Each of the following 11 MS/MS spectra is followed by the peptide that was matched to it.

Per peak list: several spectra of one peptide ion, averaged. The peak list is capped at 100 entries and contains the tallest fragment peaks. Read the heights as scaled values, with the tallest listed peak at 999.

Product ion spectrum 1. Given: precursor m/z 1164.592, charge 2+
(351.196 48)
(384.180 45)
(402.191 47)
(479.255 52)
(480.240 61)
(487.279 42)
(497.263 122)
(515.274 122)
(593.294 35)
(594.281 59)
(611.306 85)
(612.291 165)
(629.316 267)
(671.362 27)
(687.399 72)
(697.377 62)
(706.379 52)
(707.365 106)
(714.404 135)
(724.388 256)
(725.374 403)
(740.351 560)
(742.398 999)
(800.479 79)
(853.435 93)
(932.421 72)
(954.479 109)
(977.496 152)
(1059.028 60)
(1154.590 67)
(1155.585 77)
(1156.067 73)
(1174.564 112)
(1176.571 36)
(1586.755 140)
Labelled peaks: y3 +FGK (351.196) | y4 +E (480.240) | y6 +PY (740.351) | y7 +L (853.435) | y10 +GYT (1174.564) | y14 (1586.755) | b5 (402.191) | b6 +L (515.274) | b7 +N (629.316) | b8 +I (742.398) | b10 +PD (954.479) | b12 +TV (1154.590) | b5-H2O (384.180) | b6-H2O (497.263) | b7-H2O (611.306) | b7-NH3 (612.291) | b8-H2O (724.388) | b8-NH3 (725.374) | a6 (487.279) | a8 (714.404) | parent-H2O++ (1155.585) | parent-NH3++ (1156.067)
Rank 1: AGATTLNIPDTVGYTLPYEFGK
Est. probability: 0.90
Theoretical neutral mass: 2327.1685 Da
Backbone bonds with an ion: 10 of 21

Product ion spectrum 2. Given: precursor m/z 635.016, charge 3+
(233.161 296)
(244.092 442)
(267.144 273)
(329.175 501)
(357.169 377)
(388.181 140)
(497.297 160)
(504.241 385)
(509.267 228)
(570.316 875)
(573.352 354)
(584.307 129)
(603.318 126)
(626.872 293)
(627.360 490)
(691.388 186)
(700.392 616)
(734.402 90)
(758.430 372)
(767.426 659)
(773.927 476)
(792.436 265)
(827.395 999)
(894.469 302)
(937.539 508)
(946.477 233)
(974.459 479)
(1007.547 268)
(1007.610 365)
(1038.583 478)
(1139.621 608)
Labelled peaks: y5 (573.352) | y7 +GH (767.426) | y9 +GL (937.539) | y10 +T (1038.583) | y11 +T (1139.621) | y11++ (570.316) | y12++ +I (626.872) | y13++ +F (700.392) | y14++ +F (773.927) | b3 +AGD (244.092) | b4 +L (357.169) | b5 +F (504.241) | y13-H2O++ (691.388) | a4 (329.175) | FFIT internal (509.267)
Rank 1: AGDLFFITTGLGHVEVVK
Est. probability: 0.99
Theoretical neutral mass: 1902.0251 Da
Backbone bonds with an ion: 9 of 17

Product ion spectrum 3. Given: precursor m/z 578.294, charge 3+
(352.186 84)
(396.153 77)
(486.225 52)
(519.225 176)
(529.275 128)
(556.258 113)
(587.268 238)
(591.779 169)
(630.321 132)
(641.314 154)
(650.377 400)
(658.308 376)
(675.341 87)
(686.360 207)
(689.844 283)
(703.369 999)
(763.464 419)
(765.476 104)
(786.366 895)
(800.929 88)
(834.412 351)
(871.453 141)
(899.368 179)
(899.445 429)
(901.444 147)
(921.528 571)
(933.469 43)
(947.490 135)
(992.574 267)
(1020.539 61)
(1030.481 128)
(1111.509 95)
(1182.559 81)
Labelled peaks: y6 (703.369) | y6++ (352.186) | y7 +M (834.412) | y8 +I (947.490) | b4 (486.225) | b5 +T (587.268) | b6 +A (658.308) | b7 +Q (786.366) | b8 +I (899.445) | b9 +M (1030.481) | y9-H2O++ (529.275) | a6 (630.321) | a8 (871.453)
Rank 1: DRVDTAQIMPSVSWK
Est. probability: 0.90
Theoretical neutral mass: 1731.8614 Da
Backbone bonds with an ion: 6 of 14

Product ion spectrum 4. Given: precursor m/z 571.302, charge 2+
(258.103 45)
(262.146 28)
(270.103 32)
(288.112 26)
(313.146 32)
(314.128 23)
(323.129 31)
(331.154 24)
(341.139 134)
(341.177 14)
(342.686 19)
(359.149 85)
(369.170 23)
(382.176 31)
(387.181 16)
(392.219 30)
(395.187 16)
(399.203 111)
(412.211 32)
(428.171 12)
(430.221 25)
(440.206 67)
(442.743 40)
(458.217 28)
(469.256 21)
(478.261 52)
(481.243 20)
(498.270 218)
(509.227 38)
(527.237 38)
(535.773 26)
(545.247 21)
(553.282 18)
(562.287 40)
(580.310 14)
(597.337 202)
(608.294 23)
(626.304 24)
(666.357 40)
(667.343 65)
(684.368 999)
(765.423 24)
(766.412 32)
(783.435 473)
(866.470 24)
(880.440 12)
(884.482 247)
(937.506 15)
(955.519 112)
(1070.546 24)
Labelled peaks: y2 +SR (262.146) | y3 +H (399.203) | y4 +V (498.270) | y5 +V (597.337) | y6 +S (684.368) | y6++ (342.686) | y7 +V (783.435) | y7++ (392.219) | y8 +T (884.482) | y8++ (442.743) | y9 +A (955.519) | y9++ (478.261) | y10 +D (1070.546) | y10++ (535.773) | b3 +ADA (258.103) | b4 +T (359.149) | b5 +V (458.217) | b6 +S (545.247) | b9 +VVH (880.440) | y3-NH3 (382.176) | y4-NH3 (481.243) | y5-NH3 (580.310) | y6-H2O (666.357) | y6-NH3 (667.343) | y7-H2O (765.423) | y7-NH3 (766.412) | y8-H2O (866.470) | y9-H2O (937.506) | y9-H2O++ (469.256) | b4-H2O (341.139) | b5-H2O (440.206) | b6-H2O (527.237) | b7-H2O (626.304) | a4 (331.154) | a5 (430.221) | parent-H2O++ (562.287) | DAT-H2O internal (270.103) | DAT internal (288.112) | DATV internal (387.181)
Rank 1: ADATVSVVHSR
Est. probability: 0.99
Theoretical neutral mass: 1140.5887 Da
Backbone bonds with an ion: 9 of 10

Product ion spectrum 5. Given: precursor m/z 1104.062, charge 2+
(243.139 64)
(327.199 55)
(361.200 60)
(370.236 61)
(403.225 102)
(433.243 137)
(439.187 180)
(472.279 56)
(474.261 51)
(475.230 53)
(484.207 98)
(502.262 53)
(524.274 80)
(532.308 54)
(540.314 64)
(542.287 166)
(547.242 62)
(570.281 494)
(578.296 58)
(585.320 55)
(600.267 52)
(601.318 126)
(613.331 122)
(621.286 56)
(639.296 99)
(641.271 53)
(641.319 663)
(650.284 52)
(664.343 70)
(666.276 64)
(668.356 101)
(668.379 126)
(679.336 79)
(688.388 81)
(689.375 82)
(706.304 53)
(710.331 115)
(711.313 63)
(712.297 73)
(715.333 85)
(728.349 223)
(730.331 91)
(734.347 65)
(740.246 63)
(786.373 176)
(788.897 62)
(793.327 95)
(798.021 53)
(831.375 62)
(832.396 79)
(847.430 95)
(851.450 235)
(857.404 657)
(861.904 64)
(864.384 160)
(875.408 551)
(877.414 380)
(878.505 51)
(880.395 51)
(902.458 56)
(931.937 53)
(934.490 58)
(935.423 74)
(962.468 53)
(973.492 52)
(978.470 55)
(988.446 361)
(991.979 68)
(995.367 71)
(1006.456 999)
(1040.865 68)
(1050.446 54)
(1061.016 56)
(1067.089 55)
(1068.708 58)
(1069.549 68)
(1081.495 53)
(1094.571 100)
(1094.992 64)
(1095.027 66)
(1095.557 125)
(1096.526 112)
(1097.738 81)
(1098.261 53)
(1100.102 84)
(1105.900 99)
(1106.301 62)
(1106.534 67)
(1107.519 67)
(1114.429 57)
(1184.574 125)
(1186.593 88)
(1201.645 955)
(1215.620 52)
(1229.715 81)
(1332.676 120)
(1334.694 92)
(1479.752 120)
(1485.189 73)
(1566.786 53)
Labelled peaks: y3 +DLR (403.225) | y4 +A (474.261) | y6 +TL (688.388) | y7 +Y (851.450) | y11 (1201.645) | y11++ (601.318) | y12 +M (1332.676) | y13 +F (1479.752) | y14 +S (1566.786) | b7 (570.281) | b8 +A (641.319) | b9 +S (728.349) | b10 +F (875.408) | b11 +M (1006.456) | b6-H2O (439.187) | b9-H2O (710.331) | b10-H2O (857.404) | b11-H2O (988.446) | a7 (542.287) | a8 (613.331) | a10 (847.430) | a11 (978.470) | parent-H2O++ (1095.027)
Rank 1: AAAAGDLASFMPPGVYTLADLR
Est. probability: 0.90
Theoretical neutral mass: 2206.1092 Da
Backbone bonds with an ion: 9 of 21

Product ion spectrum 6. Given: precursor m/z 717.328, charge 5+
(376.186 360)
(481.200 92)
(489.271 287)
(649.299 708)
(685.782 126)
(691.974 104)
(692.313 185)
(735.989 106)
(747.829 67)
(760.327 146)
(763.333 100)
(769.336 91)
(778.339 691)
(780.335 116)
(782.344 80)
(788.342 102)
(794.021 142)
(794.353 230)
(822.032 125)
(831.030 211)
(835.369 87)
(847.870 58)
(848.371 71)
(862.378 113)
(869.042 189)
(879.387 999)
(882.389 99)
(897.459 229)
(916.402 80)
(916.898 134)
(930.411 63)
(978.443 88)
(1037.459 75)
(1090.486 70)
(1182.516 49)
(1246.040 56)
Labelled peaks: y4 (376.186) | y5 +I (489.271) | y6 +C(+57.02) (649.299) | y7 +E (778.339) | y8 +T (879.387) | y9 +V (978.443) | b4 (481.200) | b12++ (685.782) | b16++ (847.870) | b17++ +H (916.402) | b19++ +LE (1037.459) | b19+++ (691.974) | b21+++ +MT (769.336) | b22+++ +G (788.342) | b23++ +Q (1246.040) | b23+++ (831.030) | b24+++ +N (869.042) | y7-H2O (760.327) | b19+++ isotope (692.313) | b16++ isotope (848.371) | b17++ isotope (916.898)
Rank 1: AFFDVHDQEGSHPGGIHLEMTGQNVTEC(+57.02)IGGSR
Est. probability: 0.90
Theoretical neutral mass: 3581.6052 Da
Backbone bonds with an ion: 14 of 32

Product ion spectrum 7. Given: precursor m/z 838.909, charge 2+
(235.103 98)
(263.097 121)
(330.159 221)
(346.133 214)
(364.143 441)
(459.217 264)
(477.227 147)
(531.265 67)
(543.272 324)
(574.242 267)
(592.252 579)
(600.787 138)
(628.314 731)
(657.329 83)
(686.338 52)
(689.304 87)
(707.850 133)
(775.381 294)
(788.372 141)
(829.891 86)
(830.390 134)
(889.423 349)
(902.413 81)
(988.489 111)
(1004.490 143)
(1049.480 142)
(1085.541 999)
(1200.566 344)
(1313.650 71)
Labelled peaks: y5 (531.265) | y6 +P (628.314) | y7 +F (775.381) | y8 +N (889.423) | y9 +V (988.489) | y10 +P (1085.541) | y10++ (543.272) | y11 +D (1200.566) | y11++ (600.787) | y12 +L (1313.650) | y12++ (657.329) | y13++ +T (707.850) | b2 +DF (263.097) | b3 +T (364.143) | b4 +L (477.227) | b5 +D (592.252) | b6 +P (689.304) | b7 +V (788.372) | b8 +N (902.413) | b9 +F (1049.480) | b3-H2O (346.133) | b4-H2O (459.217) | b5-H2O (574.242) | a2 (235.103) | parent-H2O++ (829.891) | parent-NH3++ (830.390) | TLD internal (330.159)
Rank 1: DFTLDPVNFPAGPMR
Est. probability: 0.99
Theoretical neutral mass: 1675.8028 Da
Backbone bonds with an ion: 9 of 14

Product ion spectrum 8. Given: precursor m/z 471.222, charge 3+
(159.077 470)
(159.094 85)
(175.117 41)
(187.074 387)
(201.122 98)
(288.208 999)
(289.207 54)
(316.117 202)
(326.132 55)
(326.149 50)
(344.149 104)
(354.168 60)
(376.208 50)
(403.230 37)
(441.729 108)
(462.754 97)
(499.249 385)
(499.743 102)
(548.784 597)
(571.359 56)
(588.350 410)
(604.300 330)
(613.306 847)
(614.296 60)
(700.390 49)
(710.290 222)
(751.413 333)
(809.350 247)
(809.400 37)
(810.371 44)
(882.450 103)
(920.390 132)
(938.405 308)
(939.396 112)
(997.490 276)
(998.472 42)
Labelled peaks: y1 +R (175.117) | y2 +I (288.208) | y3 +D (403.230) | y5 +GK (588.350) | y6 +Y (751.413) | y6++ (376.208) | y7 +M (882.450) | y7++ (441.729) | y8 +D (997.490) | y8++ (499.249) | y9++ +V (548.784) | y10++ +E (613.306) | b2 +DA (187.074) | b3 +E (316.117) | y10-H2O++ (604.300) | a2 (159.077) | EVD-H2O internal (326.132) | EVD internal (344.149) | y2 isotope (289.207) | y8++ isotope (499.743)
Rank 1: DAEVDMYGKDIR
Est. probability: 0.99
Theoretical neutral mass: 1410.6449 Da
Backbone bonds with an ion: 9 of 11
From protein: 3-hydroxyindolin-2-one monooxygenase (CYP71C1, Q43250)

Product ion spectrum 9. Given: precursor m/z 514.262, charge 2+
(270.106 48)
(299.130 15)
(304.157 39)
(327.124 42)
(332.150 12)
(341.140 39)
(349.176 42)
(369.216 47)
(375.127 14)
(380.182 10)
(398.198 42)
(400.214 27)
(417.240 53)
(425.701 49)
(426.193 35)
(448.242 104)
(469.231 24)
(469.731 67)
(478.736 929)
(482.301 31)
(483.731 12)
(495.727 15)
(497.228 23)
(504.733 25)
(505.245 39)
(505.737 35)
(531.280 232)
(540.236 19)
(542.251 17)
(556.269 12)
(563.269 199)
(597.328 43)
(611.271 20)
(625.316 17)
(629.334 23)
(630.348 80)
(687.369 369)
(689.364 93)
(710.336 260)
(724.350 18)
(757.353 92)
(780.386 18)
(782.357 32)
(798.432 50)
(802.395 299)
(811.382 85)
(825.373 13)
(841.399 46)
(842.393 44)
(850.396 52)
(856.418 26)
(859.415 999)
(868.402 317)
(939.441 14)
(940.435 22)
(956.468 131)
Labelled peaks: y2 +ER (304.157) | y3 +L (417.240) | y4 +N (531.280) | y5 +V (630.348) | y6 +G (687.369) | y7 +D (802.395) | y8 +G (859.415) | y9 +P (956.468) | y9++ (478.736) | b4 (341.140) | b6 +GV (497.228) | b7 +N (611.271) | b8 +L (724.350) | y3-NH3 (400.214) | y8-H2O (841.399) | y8-NH3 (842.393) | y9-NH3 (939.441) | y9-H2O++ (469.731) | a6 (469.231) | parent-H2O++ (505.245) | parent-NH3++ (505.737) | PGD internal (270.106) | PGDG internal (327.124) | PGDGV internal (426.193) | PGDGVN internal (540.236)
Rank 1: APGDGVNLER
Est. probability: 0.99
Theoretical neutral mass: 1026.5094 Da
Backbone bonds with an ion: 8 of 9

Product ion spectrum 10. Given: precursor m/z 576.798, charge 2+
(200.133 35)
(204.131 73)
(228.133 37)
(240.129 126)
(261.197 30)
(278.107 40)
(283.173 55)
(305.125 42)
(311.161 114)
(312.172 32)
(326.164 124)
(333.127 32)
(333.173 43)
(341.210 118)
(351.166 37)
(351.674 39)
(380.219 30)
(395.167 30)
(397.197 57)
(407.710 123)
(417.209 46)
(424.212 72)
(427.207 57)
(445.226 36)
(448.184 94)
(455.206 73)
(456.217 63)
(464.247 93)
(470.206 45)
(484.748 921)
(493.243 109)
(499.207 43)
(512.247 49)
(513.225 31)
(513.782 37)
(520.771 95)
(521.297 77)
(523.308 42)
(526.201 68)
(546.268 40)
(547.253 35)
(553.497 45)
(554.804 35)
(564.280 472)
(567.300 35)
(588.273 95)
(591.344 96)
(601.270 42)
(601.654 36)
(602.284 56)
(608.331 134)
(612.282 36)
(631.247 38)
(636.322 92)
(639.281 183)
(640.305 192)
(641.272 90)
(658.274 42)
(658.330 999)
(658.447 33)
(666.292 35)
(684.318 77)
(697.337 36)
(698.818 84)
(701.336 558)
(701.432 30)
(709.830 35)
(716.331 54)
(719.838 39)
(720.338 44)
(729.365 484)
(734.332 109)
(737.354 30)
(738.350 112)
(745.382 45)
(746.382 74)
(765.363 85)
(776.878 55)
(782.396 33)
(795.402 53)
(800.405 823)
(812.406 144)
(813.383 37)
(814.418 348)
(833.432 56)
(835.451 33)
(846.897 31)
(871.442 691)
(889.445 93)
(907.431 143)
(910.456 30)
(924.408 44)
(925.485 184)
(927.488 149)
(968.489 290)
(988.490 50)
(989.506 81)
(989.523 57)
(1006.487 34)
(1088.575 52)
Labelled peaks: y2 +GK (204.131) | y3 +E (333.173) | y6 +PLD (658.330) | y7 +A (729.365) | y8 +A (800.405) | y9 +A (871.442) | y10 +P (968.489) | y10++ (484.748) | b5 (424.212) | y8-H2O (782.396) | APA internal (240.129) | PLD internal (326.164) | APLD internal (397.197) | PLDE internal (455.206) | PAAAPL internal (521.297)
Rank 1: (+42.01)-AAPAAAPLDEGK
Est. probability: 0.99
Theoretical neutral mass: 1151.5823 Da
Backbone bonds with an ion: 7 of 11

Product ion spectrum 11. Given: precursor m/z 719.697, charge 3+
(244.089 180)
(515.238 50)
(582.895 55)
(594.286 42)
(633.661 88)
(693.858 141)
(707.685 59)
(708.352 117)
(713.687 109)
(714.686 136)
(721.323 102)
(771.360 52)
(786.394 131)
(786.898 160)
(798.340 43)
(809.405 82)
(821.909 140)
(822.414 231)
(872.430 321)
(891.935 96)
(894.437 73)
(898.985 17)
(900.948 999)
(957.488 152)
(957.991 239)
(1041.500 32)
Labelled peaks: y7 (708.352) | y8 +T (809.405) | y13++ (693.858) | y15++ +NA (786.394) | y16++ +A (821.909) | y17++ +T (872.430) | y18++ +G (900.948) | y19++ +L (957.488) | b3 +DGA (244.089) | b6 +LGT (515.238) | b9 +ANA (771.360) | y18-H2O++ (891.935) | parent-H2O+++ (713.687) | y15++ isotope (786.898) | y16++ isotope (822.414) | y19++ isotope (957.991)
Rank 1: DGALGTANAPIHMVTAGTGQFK
Est. probability: 0.90
Theoretical neutral mass: 2156.0684 Da
Backbone bonds with an ion: 8 of 21

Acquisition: This one is from Zea mays. The experiment used CID for fragmentation.